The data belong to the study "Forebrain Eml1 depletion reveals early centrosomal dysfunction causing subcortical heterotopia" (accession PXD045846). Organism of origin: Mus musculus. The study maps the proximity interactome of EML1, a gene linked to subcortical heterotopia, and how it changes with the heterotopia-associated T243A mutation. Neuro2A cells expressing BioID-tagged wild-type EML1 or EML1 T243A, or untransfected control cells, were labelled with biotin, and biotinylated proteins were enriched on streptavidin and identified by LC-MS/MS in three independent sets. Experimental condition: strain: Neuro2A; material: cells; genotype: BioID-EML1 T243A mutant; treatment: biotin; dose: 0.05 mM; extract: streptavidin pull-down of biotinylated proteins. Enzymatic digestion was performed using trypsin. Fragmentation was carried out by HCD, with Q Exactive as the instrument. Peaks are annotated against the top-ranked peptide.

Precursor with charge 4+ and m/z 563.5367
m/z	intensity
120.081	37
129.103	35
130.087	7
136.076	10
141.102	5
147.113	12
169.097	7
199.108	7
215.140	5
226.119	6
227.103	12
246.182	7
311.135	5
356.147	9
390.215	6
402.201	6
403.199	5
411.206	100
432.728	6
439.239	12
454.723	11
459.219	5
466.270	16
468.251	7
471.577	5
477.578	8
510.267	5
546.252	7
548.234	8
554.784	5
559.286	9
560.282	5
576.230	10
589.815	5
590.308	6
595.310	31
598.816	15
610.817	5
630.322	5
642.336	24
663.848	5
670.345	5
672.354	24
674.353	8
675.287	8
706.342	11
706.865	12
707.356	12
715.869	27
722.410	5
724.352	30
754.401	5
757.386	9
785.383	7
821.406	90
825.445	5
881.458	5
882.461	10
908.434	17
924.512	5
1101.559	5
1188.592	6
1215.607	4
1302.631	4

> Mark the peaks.
147.113 y1 +K
246.182 y2 +V
466.270 y4 +GY
595.310 y5 +E
724.352 y6 +E
821.406 y7 +P
411.206 y7^2
908.434 y8 +S
454.723 y8^2
459.219 b4
546.252 b5 +S
674.353 b6 +K
598.816 b11^2
672.354 b12^2 +F
715.869 b13^2 +S
477.578 b13^3
129.103 y1-H2O
130.087 y1-NH3
706.342 y6-H2O
402.201 y7-H2O^2
226.119 b2-NH3
554.784 b10-NH3^2
589.815 b11-H2O^2
590.308 b11-NH3^2
706.865 b13-H2O^2
707.356 b13-NH3^2
559.286 precursor-NH3^4
141.102 int. PA-CO
169.097 int. PA
199.108 int. EP-CO
227.103 int. EP
356.147 int. PEE
403.199 int. PAFS
576.230 int. PEEGY
120.081 imm(F)
136.076 imm(Y)

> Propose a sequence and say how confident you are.
KNSESKPKEPAFSPEEGYVK
Confidence in the match: almost certain

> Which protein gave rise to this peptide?
Echinoderm microtubule-associated protein-like 1 (Eml1, Q05BC3), residues 168 to 187.

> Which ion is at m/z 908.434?
mz=908.434; ion=y8; description=the last 8 residues (SPEEGYVK), charge 1+

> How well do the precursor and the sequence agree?
The computed m/z is 563.5365; the error is therefore +0.4 ppm.